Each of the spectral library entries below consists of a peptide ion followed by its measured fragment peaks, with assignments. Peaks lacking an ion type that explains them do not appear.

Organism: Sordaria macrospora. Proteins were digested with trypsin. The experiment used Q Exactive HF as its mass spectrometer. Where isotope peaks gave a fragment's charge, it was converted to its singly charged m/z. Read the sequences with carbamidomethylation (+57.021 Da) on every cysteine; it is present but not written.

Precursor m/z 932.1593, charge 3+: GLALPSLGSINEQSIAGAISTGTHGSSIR
242.150   66 b3, 519.292   13 y5, 656.346   9 y6, 915.466   12 y9,
926.482   9 parent-NH3+++, 943.473   7 y19++, 1002.499   42 y10, 1115.579   18 y11,
1186.623   5 y12, 1220.624   100 y25++, 1243.637   34 y13, 1314.673   33 y14,
1427.769   5 y15, 1514.786   11 y16, 1642.850   12 y17, 1885.932   8 y19,
2086.050   8 y21, 2143.075   34 y22, 2256.159   12 y23, 2422.221   33 y25-H2O,
2440.240   59 y25
Estimated confidence: almost certain, 99%

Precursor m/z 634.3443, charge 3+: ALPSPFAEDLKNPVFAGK
147.112   6 y1, 157.097   16 internal PS-CO, 157.134   23 a2, 169.133   7 internal PV-CO,
185.092   14 internal PS, 185.128   6 b2, 197.129   5 internal PV, 204.134   8 y2,
217.134   9 internal PF-CO, 245.130   7 internal PF, 275.171   10 y3, 316.165   5 internal PFA,
422.240   11 y4, 560.233   8 internal PFAED, 618.371   12 y6, 732.410   13 y7,
860.485   8 y8, 1088.605   6 y10, 1288.682   16 y12, 1435.762   16 y13,
1532.810   100 y14, 1619.848   28 y15, 1716.898   20 y16
Estimated confidence: almost certain, 99%

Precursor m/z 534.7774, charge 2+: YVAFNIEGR
86.097   26 Imm-L/I, 120.081   25 Imm-F, 136.076   79 Imm-Y, 175.118   7 y1,
200.139   6 internal NI-CO, 228.134   5 internal NI, 232.140   13 y2, 235.144   80 a2,
263.139   31 b2, 333.155   4 internal AFN, 334.176   7 b3, 361.183   4 y3,
474.265   7 y4, 571.283   4 y5-NH3, 588.311   15 y5, 735.378   23 y6,
806.416   100 y7, 905.487   7 y8
Estimated confidence: almost certain, 99%